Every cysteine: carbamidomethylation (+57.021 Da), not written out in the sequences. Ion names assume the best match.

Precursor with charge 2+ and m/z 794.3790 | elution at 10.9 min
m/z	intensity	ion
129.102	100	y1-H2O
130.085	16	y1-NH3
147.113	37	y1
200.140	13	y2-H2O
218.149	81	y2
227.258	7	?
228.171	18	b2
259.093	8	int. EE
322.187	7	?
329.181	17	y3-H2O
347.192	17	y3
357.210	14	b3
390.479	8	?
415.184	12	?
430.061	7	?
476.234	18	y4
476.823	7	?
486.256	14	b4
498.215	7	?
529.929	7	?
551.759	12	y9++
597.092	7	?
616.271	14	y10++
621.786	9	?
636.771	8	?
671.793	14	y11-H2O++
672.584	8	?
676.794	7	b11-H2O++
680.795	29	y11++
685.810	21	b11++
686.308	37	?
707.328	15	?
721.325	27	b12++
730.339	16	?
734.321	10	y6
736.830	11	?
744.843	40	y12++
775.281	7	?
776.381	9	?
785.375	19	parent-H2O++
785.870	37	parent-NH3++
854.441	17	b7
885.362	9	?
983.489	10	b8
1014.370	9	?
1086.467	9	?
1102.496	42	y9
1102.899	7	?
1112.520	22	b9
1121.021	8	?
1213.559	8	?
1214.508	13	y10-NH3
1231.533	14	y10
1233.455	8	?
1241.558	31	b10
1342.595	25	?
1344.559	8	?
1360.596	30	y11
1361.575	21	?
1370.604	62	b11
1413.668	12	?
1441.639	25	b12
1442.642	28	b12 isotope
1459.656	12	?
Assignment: VKEEPRDEEEEAK (0.99)
Modified residues: none
Chemical formula: C65H106N18O28
Calculated mass: 1586.7424 Da
Mass error: +0.7 ppm
Bond coverage: 10 of 12
Observed mass: 1586.743 Da
Residues whose order the peaks leave open: P5-D7

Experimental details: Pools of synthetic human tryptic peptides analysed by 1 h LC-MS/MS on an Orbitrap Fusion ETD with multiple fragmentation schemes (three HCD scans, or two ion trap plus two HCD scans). Recorded for this sample: run type: standard. Ions fragmented via HCD. These are synthetic peptides, not a digest.